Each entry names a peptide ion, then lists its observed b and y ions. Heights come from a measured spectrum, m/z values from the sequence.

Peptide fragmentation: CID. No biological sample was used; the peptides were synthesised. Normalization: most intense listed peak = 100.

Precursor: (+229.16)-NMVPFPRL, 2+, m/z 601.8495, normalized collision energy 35
peak_mz:344.213 h:24 assignment:b1
peak_mz:385.256 h:12 assignment:y3
peak_mz:475.254 h:41 assignment:b2
peak_mz:536.302 h:82 assignment:b7 2+
peak_mz:574.322 h:100 assignment:b3
peak_mz:629.377 h:76 assignment:y5
peak_mz:728.445 h:24 assignment:y6
peak_mz:818.443 h:76 assignment:b5
peak_mz:859.486 h:24 assignment:y7

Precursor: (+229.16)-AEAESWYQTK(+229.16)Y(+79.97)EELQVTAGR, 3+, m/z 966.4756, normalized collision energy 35
peak_mz:301.207 h:10 assignment:b1
peak_mz:303.178 h:4 assignment:y3
peak_mz:316.180 h:1 assignment:y6 2+
peak_mz:372.722 h:1 assignment:y7 2+
peak_mz:404.225 h:21 assignment:y4
peak_mz:430.250 h:29 assignment:b2
peak_mz:437.243 h:1 assignment:y8 2+
peak_mz:501.287 h:19 assignment:b3
peak_mz:503.294 h:17 assignment:y5
peak_mz:623.279 h:2 assignment:y10 2+
peak_mz:630.330 h:45 assignment:b4
peak_mz:631.352 h:30 assignment:y6
peak_mz:717.362 h:30 assignment:b5
peak_mz:744.436 h:56 assignment:y7
peak_mz:801.908 h:23 assignment:y11 2+
peak_mz:826.938 h:34 assignment:b10 2+
peak_mz:852.432 h:28 assignment:y12 2+
peak_mz:873.479 h:38 assignment:y8
peak_mz:903.441 h:54 assignment:b6
peak_mz:916.461 h:20 assignment:y13 2+
peak_mz:948.453 h:100 assignment:b11 2+
peak_mz:997.993 h:19 assignment:y14 2+
peak_mz:1002.521 h:23 assignment:y9
peak_mz:1012.974 h:24 assignment:b12 2+
peak_mz:1066.504 h:29 assignment:b7
peak_mz:1077.495 h:68 assignment:b13 2+
peak_mz:1091.033 h:19 assignment:y15 2+
peak_mz:1134.037 h:29 assignment:b14 2+
peak_mz:1134.549 h:73 assignment:y16 2+
peak_mz:1194.563 h:33 assignment:b8
peak_mz:1198.067 h:79 assignment:b15 2+
peak_mz:1199.070 h:33 assignment:y17 2+
peak_mz:1234.589 h:33 assignment:y18 2+
peak_mz:1245.551 h:25 assignment:y10
peak_mz:1247.601 h:40 assignment:b16 2+
peak_mz:1295.611 h:20 assignment:b9
peak_mz:1298.125 h:4 assignment:b17 2+
peak_mz:1299.110 h:14 assignment:y19 2+
peak_mz:1333.643 h:10 assignment:b18 2+
peak_mz:1362.154 h:37 assignment:b19 2+
peak_mz:1602.809 h:3 assignment:y11
peak_mz:1652.868 h:2 assignment:b10
peak_mz:1703.857 h:3 assignment:y12

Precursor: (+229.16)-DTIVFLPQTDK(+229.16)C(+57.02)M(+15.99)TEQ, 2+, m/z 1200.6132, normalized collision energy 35
peak_mz:345.197 h:2 assignment:b1
peak_mz:446.245 h:10 assignment:b2
peak_mz:559.329 h:25 assignment:b3
peak_mz:658.397 h:46 assignment:b4
peak_mz:805.466 h:81 assignment:b5
peak_mz:859.000 h:4 assignment:b11 2+
peak_mz:918.550 h:100 assignment:b6
peak_mz:939.016 h:6 assignment:b12 2+
peak_mz:977.994 h:21 assignment:y14 2+
peak_mz:1012.534 h:2 assignment:b13 2+
peak_mz:1041.491 h:21 assignment:y6
peak_mz:1063.057 h:4 assignment:b14 2+
peak_mz:1127.579 h:21 assignment:b15 2+
peak_mz:1143.661 h:6 assignment:b8
peak_mz:1156.518 h:4 assignment:y7
peak_mz:1244.709 h:2 assignment:b9
peak_mz:1257.565 h:4 assignment:y8
peak_mz:1359.736 h:19 assignment:b10
peak_mz:1385.624 h:2 assignment:y9
peak_mz:1482.677 h:92 assignment:y10
peak_mz:1595.761 h:17 assignment:y11
peak_mz:1742.829 h:17 assignment:y12
peak_mz:1841.897 h:6 assignment:y13

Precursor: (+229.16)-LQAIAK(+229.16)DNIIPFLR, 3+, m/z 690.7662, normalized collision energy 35
peak_mz:343.254 h:10 assignment:b1
peak_mz:471.313 h:9 assignment:b2
peak_mz:532.324 h:26 assignment:y4
peak_mz:542.350 h:23 assignment:b3
peak_mz:599.882 h:100 assignment:b7 2+
peak_mz:645.408 h:11 assignment:y5
peak_mz:655.434 h:11 assignment:b4
peak_mz:656.903 h:32 assignment:b8 2+
peak_mz:672.914 h:7 assignment:y9 2+
peak_mz:708.432 h:14 assignment:y10 2+
peak_mz:713.445 h:64 assignment:b9 2+
peak_mz:726.471 h:6 assignment:b5
peak_mz:758.492 h:5 assignment:y6
peak_mz:764.974 h:11 assignment:y11 2+
peak_mz:769.987 h:94 assignment:b10 2+
peak_mz:800.493 h:20 assignment:y12 2+
peak_mz:818.514 h:4 assignment:b11 2+
peak_mz:864.522 h:35 assignment:y13 2+
peak_mz:872.535 h:48 assignment:y7
peak_mz:892.048 h:18 assignment:b12 2+
peak_mz:948.590 h:22 assignment:b13 2+
peak_mz:987.562 h:7 assignment:y8
peak_mz:1083.729 h:1 assignment:b6
peak_mz:1415.857 h:2 assignment:y10

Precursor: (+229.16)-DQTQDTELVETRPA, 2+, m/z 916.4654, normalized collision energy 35
peak_mz:343.209 h:2 assignment:y3
peak_mz:345.197 h:18 assignment:b1
peak_mz:444.257 h:35 assignment:y4
peak_mz:473.256 h:11 assignment:b2
peak_mz:573.299 h:12 assignment:y5
peak_mz:574.303 h:10 assignment:b3
peak_mz:629.817 h:2 assignment:y11 2+
peak_mz:672.367 h:8 assignment:y6
peak_mz:702.362 h:12 assignment:b4
peak_mz:785.452 h:29 assignment:y7
peak_mz:817.389 h:100 assignment:b5
peak_mz:823.415 h:43 assignment:b12 2+
peak_mz:871.942 h:8 assignment:b13 2+
peak_mz:918.437 h:3 assignment:b6
peak_mz:1015.542 h:86 assignment:y9
peak_mz:1047.479 h:36 assignment:b7
peak_mz:1130.569 h:13 assignment:y10
peak_mz:1160.563 h:28 assignment:b8
peak_mz:1258.627 h:9 assignment:y11
peak_mz:1259.632 h:28 assignment:b9
peak_mz:1359.675 h:11 assignment:y12
peak_mz:1388.674 h:33 assignment:b10
peak_mz:1487.734 h:12 assignment:y13
peak_mz:1489.722 h:4 assignment:b11

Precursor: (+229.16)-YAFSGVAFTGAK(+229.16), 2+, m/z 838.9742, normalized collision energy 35
peak_mz:376.276 h:34 assignment:y1
peak_mz:393.234 h:47 assignment:b1
peak_mz:447.313 h:16 assignment:y2
peak_mz:464.271 h:61 assignment:b2
peak_mz:504.334 h:43 assignment:y3
peak_mz:605.382 h:62 assignment:y4
peak_mz:607.343 h:2 assignment:y10 2+
peak_mz:611.339 h:64 assignment:b3
peak_mz:698.371 h:41 assignment:b4
peak_mz:752.450 h:70 assignment:y5
peak_mz:755.393 h:59 assignment:b5
peak_mz:823.488 h:100 assignment:y6
peak_mz:854.461 h:66 assignment:b6
peak_mz:922.556 h:18 assignment:y7
peak_mz:925.498 h:66 assignment:b7
peak_mz:979.577 h:61 assignment:y8
peak_mz:1066.609 h:75 assignment:y9
peak_mz:1072.567 h:38 assignment:b8
peak_mz:1173.614 h:24 assignment:b9
peak_mz:1213.678 h:56 assignment:y10
peak_mz:1230.636 h:11 assignment:b10
peak_mz:1284.715 h:48 assignment:y11
peak_mz:1301.673 h:18 assignment:b11

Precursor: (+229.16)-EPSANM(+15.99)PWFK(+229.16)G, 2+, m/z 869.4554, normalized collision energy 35
peak_mz:359.213 h:100 assignment:b1
peak_mz:580.366 h:33 assignment:y3
peak_mz:690.353 h:100 assignment:y10 2+
peak_mz:728.378 h:33 assignment:b5
peak_mz:831.939 h:67 assignment:b10 2+
peak_mz:1379.698 h:67 assignment:y10

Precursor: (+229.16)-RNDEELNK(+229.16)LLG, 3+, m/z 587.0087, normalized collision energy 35
peak_mz:193.639 h:3 assignment:b1 2+
peak_mz:250.661 h:3 assignment:b2 2+
peak_mz:308.174 h:100 assignment:b3 2+
peak_mz:372.696 h:15 assignment:b4 2+
peak_mz:386.271 h:3 assignment:b1
peak_mz:437.217 h:36 assignment:b5 2+
peak_mz:493.759 h:10 assignment:b6 2+
peak_mz:500.314 h:3 assignment:b2
peak_mz:550.780 h:26 assignment:b7 2+
peak_mz:572.842 h:5 assignment:y8 2+
peak_mz:615.341 h:5 assignment:b3
peak_mz:659.465 h:10 assignment:y4
peak_mz:729.409 h:31 assignment:b8 2+
peak_mz:773.508 h:15 assignment:y5
peak_mz:785.951 h:28 assignment:b9 2+
peak_mz:873.426 h:5 assignment:b5
peak_mz:886.592 h:10 assignment:y6
peak_mz:1015.635 h:8 assignment:y7
peak_mz:1144.677 h:21 assignment:y8

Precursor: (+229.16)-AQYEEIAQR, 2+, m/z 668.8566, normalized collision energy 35
peak_mz:301.207 h:17 assignment:b1
peak_mz:303.178 h:3 assignment:y2
peak_mz:374.215 h:9 assignment:y3
peak_mz:429.266 h:22 assignment:b2
peak_mz:487.299 h:59 assignment:y4
peak_mz:518.757 h:1 assignment:y8 2+
peak_mz:592.329 h:16 assignment:b3
peak_mz:616.341 h:55 assignment:y5
peak_mz:721.372 h:44 assignment:b4
peak_mz:745.384 h:13 assignment:y6
peak_mz:850.414 h:100 assignment:b5
peak_mz:908.447 h:24 assignment:y7
peak_mz:963.498 h:43 assignment:b6
peak_mz:1034.536 h:37 assignment:b7
peak_mz:1036.506 h:23 assignment:y8
peak_mz:1162.594 h:24 assignment:b8

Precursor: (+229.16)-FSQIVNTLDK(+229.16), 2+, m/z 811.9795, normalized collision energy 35
peak_mz:376.276 h:95 assignment:y1
peak_mz:377.239 h:25 assignment:b1
peak_mz:464.271 h:13 assignment:b2
peak_mz:491.303 h:18 assignment:y2
peak_mz:592.329 h:46 assignment:b3
peak_mz:604.387 h:14 assignment:y3
peak_mz:705.434 h:74 assignment:y4
peak_mz:804.482 h:21 assignment:b5
peak_mz:819.477 h:27 assignment:y5
peak_mz:918.546 h:65 assignment:y6
peak_mz:1019.572 h:12 assignment:b7
peak_mz:1031.630 h:22 assignment:y7
peak_mz:1132.656 h:10 assignment:b8
peak_mz:1159.688 h:9 assignment:y8
peak_mz:1246.720 h:29 assignment:y9
peak_mz:1247.683 h:100 assignment:b9